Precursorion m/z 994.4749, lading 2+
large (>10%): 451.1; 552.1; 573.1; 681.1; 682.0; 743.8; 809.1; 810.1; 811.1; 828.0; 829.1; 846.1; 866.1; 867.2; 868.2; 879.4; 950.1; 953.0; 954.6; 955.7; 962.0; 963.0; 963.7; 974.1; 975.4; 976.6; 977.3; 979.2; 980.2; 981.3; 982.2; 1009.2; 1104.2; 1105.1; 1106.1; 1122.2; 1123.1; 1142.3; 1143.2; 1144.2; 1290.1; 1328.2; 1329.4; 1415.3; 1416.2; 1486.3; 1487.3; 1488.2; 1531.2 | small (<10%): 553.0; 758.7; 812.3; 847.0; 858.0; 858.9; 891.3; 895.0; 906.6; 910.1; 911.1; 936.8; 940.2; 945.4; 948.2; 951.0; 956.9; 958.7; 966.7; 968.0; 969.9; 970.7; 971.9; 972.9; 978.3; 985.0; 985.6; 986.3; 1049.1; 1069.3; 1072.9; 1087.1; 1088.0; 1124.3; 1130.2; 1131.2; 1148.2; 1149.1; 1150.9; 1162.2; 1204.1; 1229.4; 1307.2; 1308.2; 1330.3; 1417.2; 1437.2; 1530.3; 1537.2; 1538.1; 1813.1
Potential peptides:
1. TENLDSWYLGQETYIR 99%
Error: +1.5 ppm | Matched intensity: 46% | Cleavages seen: 11 of 15 | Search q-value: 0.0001 | Order taken from the database: T1-E2, N3-L4, Y14-R16
Assigned peaks: 451.1 [y3]; 552.1 [y4]; 553.0 [y4 iso1]; 573.1 [b5]; 681.1 [y5]; 809.1 [y6]; 810.1 [y6 iso1]; 828.0 [b7-H2O]; 829.1 [b7-NH3]; 846.1 [b7]; 847.0 [b7 iso1]; 866.1 [y7]; 867.2 [y7 iso1]; 879.4 [y14 2+]; 979.2 [y8]; 980.2 [y8 iso1]; 1009.2 [b8]; 1104.2 [b9-H2O]; 1122.2 [b9]; 1123.1 [b9 iso1]; 1142.3 [y9]; 1143.2 [y9 iso1]; 1162.2 [b10-NH3]; 1307.2 [b11]; 1328.2 [y10]; 1415.3 [y11]; 1416.2 [y11 iso1]; 1530.3 [y12]

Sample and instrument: Proteins were digested with trypsin. Fragmented by CID. Fragments were measured at unit resolution, so match them within 0.5 m/z.